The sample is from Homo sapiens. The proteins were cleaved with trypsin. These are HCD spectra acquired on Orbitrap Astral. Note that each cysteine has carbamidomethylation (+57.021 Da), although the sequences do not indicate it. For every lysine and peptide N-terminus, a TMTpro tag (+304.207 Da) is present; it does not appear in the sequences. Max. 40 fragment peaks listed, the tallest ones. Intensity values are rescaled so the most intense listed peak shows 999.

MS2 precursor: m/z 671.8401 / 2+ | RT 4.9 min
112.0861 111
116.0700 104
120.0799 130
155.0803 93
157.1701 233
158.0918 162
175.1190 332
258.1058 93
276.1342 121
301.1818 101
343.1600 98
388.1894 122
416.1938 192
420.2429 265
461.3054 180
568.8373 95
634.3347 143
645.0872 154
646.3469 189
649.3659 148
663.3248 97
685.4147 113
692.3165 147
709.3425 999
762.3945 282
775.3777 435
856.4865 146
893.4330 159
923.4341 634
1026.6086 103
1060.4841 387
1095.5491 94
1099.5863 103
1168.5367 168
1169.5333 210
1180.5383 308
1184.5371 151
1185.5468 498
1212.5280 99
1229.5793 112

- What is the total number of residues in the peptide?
  It contains 8 residues.

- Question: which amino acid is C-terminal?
  R = arginine.

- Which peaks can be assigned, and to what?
  175.12 = y1 +R; 709.34 = y5; 923.43 = y7 +VD; 420.24 = b1 +D; 634.33 = b3 +VD; 762.39 = b4 +Q; 893.43 = b5 +M; 158.09 = y1-NH3; 692.32 = y5-NH3; 663.32 = precursor-NH3^2; 276.13 = internal FQ; 343.16 = internal VDQ; 112.09 = R-NH3 immonium; 120.08 = F immonium

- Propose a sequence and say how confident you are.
  DVDQMFQR (99%)

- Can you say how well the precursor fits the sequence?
  By calculation the m/z is 671.8409, which means an error of -1.1 ppm.